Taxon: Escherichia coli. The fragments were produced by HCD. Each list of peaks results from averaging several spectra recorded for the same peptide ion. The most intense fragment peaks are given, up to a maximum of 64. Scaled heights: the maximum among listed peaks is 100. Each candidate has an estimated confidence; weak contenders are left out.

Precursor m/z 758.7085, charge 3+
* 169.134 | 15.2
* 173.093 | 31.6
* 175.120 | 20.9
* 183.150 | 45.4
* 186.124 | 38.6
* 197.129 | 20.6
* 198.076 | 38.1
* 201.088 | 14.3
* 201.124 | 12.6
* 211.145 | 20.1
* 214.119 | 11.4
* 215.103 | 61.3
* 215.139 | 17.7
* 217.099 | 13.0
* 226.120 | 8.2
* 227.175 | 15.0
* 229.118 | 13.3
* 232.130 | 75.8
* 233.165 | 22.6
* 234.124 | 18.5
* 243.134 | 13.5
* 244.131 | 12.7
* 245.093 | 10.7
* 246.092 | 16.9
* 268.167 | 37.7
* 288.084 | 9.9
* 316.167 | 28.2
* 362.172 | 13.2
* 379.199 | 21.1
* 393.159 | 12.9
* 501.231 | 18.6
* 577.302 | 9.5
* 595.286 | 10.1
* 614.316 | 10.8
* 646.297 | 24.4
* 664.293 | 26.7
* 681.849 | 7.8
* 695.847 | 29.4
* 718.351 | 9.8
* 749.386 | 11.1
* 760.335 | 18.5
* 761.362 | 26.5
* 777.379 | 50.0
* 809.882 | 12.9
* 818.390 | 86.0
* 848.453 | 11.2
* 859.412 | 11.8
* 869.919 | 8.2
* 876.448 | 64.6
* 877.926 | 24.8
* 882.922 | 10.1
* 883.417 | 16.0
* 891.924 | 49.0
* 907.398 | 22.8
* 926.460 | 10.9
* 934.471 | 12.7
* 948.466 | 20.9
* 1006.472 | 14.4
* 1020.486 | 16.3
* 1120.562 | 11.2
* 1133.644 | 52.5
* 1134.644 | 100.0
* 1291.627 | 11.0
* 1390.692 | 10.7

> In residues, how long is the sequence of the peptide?
20 residues.

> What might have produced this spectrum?
  AEGKDYIVKDGDVMNFLFNV, probability 0.99

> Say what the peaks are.
y2 (232.130) | y3 (379.199) | b2 (201.088) | b5 (501.231) | b6 (664.293) | b7 (777.379) | b8 (876.448) | b12 (1291.627) | b13 (1390.692) | b13^2+ (695.847) | b14^2+ (761.362) | b15^2+ (818.390) | b16^2+ (891.924) | b17^2+ (948.466) | y2-18 (214.119) | y2-17 (215.103) | y3-17 (362.172) | b15-17^2+ (809.882) | b16-18^2+ (882.922) | b16-17^2+ (883.417) | a2 (173.093) | a7 (749.386) | a8 (848.453) | internal GK (186.124) | internal KD (244.131) | internal MN (246.092) | internal DGD (288.084) | internal MNF (393.159)